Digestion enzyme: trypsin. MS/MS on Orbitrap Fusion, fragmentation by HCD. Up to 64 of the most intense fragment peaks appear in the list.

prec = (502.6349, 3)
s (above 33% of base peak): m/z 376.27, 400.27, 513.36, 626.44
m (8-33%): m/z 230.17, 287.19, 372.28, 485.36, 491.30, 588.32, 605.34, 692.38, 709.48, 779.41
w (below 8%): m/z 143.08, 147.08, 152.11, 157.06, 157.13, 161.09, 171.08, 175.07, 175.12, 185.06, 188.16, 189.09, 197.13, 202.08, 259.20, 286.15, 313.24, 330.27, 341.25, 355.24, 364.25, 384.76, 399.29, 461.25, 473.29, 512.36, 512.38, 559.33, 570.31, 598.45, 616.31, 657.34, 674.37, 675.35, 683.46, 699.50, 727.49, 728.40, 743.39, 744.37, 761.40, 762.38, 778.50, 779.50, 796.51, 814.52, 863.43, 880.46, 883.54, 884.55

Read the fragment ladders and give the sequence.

In neutral form, the 3+ precursor at m/z 502.6349 has a mass of 1504.883 Da.

y ions in order from the C-terminus, measured from water plus a proton (19.018):
y1 376.27: +357.25 = K(+229.16)
y2 491.30: +115.03 = D
y3 605.34: +114.04 = N
y4 692.38: +87.04 = S
y5 779.41: +87.03 = S
y6 880.46: +101.05 = T
From the final y ion to the full peptide (MH+): 625.43 = an unassigned stretch

b ladder, starting at 1.007 for a proton, read from the N-terminus:
b1 287.19: +286.18 = G with the terminal +229.16
b2 400.27: +113.08 = L/I
b3 513.36: +113.09 = L/I
b4 626.44: +113.08 = L/I
b5 727.49: +101.05 = T
b6 814.52: +87.03 = S

The matched peptide is [TMT6plex]-GLILTSSNDK[TMT6plex], calculated mass 1504.887 Da. The mass differences alone cannot distinguish L from I.

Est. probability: 99%
Ion assignments:
internal SS-CO: 147.08
internal SS-H2O: 157.06
internal TS-CO: 161.09
internal TS-H2O: 171.08
internal SS: 175.07
internal TS: 189.09
internal SN: 202.08
intact tag: 230.17
a1: 259.20
b1: 287.19
a2: 372.28
y1: 376.27
b2: 400.27
y2-H2O: 473.29
a3: 485.36
y2: 491.30
b3: 513.36
y3-NH3: 588.32
a4: 598.45
y3: 605.34
b4: 626.44
y4-H2O: 674.37
y4-NH3: 675.35
y4: 692.38
a5: 699.50
b5-H2O: 709.48
b5: 727.49
y5-H2O: 761.40
y5-NH3: 762.38
y5: 779.41
b6-H2O: 796.51
b6: 814.52
y6-NH3: 863.43
y6: 880.46
b7-H2O: 883.54
b7-H2O 13C: 884.55